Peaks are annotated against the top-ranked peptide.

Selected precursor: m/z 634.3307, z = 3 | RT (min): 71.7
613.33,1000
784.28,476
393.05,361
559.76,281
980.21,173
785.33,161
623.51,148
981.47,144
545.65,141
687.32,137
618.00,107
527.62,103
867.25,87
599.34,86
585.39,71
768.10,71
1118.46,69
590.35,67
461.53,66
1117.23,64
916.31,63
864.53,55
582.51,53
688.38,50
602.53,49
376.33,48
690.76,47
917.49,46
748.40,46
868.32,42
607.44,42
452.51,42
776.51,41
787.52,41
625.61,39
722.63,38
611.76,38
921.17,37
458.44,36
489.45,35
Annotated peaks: 687.32 y7 | 784.28 y8 +P | 393.05 y8^2 | 921.17 y9 +H | 768.10 b4 | 867.25 b5 +V | 980.21 b6 +L | 1117.23 b7 +H | 559.76 b7^2 | 688.38 y7 M+1 | 785.33 y8 M+1 | 868.32 b5 M+1
Likeliest peptide: [+229.1629]-LDM[+15.9949]YVLHPPSAGAER
Probability: 99%
Other contenders: -
Precursor mass error: -0.7 ppm; Matched intensity: 41%; Bonds covered: 5 of 14; Protein match: Microtubule-associated protein 1S (MAP1S, Q66K74); Protein positions: 393-407; Protein's organism: Homo sapiens; Neutral mass: 1899.970 Da; Residues whose order the peaks leave open: L1-Y4, P9-R15

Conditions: The sample was obtained from Homo sapiens. The sample: run type: fraction series; material: hiPSC-derived pancreatic endocrine cells and adult pancreatic islets (mixed in TMT pool); extract: basic pH reversed-phase peptide fraction. Peptides were generated by digestion with trypsin. Mass spectrometer: Orbitrap Fusion. Fragmentation method: CID. MS2 resolution: low (0.5 m/z tolerance).